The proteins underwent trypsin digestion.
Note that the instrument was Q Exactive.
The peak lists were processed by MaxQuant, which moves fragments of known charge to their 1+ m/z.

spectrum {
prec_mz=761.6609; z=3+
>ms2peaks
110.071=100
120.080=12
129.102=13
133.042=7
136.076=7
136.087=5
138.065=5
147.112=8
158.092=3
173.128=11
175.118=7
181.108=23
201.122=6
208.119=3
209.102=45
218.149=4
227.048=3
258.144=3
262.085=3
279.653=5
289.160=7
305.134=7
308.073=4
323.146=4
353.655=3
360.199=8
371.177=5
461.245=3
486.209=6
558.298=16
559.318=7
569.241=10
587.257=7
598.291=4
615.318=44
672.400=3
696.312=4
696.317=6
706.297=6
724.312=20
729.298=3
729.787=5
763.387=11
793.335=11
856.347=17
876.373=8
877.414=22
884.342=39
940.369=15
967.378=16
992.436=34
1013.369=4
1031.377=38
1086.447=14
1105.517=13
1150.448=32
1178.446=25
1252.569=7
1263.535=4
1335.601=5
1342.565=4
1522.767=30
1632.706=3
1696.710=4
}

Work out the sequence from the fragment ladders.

Taking the precursor at m/z 761.6609 with its charge of 3+, we get a neutral mass of 2281.961 Da.

Beginning at water plus a proton (19.018), read the y ions from the C-terminus:
y1 175.118: +156.100 = R
y? 289.160: +114.042 = a mass that would fit N, or G + G
y? 360.199: +71.039 = A
y? 461.245: +101.046 = T
y? 558.298: +97.053 = P
y? 615.318: +57.020 = G
y? 877.414: +262.096 = a gap that could be D + F, or M + M
y? 992.436: +115.022 = D
y? 1105.517: +113.081 = L/I
y? 1696.710: +591.193 = a gap, not read here
Beyond the last y ion, up to the whole peptide (MH+): 586.26 = a gap, not read here

b series, read from the N-terminus, starting from a proton (1.007):
b2 209.102: +208.095 = a gap that could be A + H
b3 323.146: +114.044 = N
b4 486.209: +163.063 = Y
b5 587.257: +101.048 = T
b6 724.312: +137.055 = H
b7 884.342: +160.030 = C(+57.02)
b8 1031.377: +147.035 = M(+15.99)
b9 1178.446: +147.069 = F

Together the steps give <gap 208.095>NYTHC[+57.0215]M[+15.9949]FLD<gap 262.096>GPTA<gap 114.042>R, with each open stretch written as its mass. I and L are not distinguished.

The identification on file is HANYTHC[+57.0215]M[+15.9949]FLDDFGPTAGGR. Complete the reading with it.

- HA: calculated 208.096, observed 208.095
- DF: calculated 262.095, observed 262.096
- GG: calculated 114.043, observed 114.042
Its calculated mass is 2281.963 Da, and the precursor gives 2281.961.

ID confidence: very high
Assignments: 175.118 y1; 289.160 y3; 360.199 y4; 461.245 y5; 558.298 y6; 279.653 y6 2+; 615.318 y7; 877.414 y9; 992.436 y10; 1105.517 y11; 1696.710 y15; 209.102 b2; 323.146 b3; 486.209 b4; 587.257 b5; 724.312 b6; 884.342 b7; 1031.377 b8; 1178.446 b9; 158.092 y1-NH3; 598.291 y7-NH3; 1632.706 y15-CH4SO; 305.134 b3-H2O; 569.241 b5-H2O; 706.297 b6-H2O; 353.655 b6-H2O 2+; 967.378 b8-CH4SO; 1013.369 b8-H2O; 1342.565 b11-CH4SO; 181.108 a2; 696.317 a6; 856.347 a7; 1150.448 a9; 308.073 int. C[+57.0215]M[+15.9949]; 110.071 imm. H; 120.080 imm. F; 133.042 imm. C(cam); 136.076 imm. Y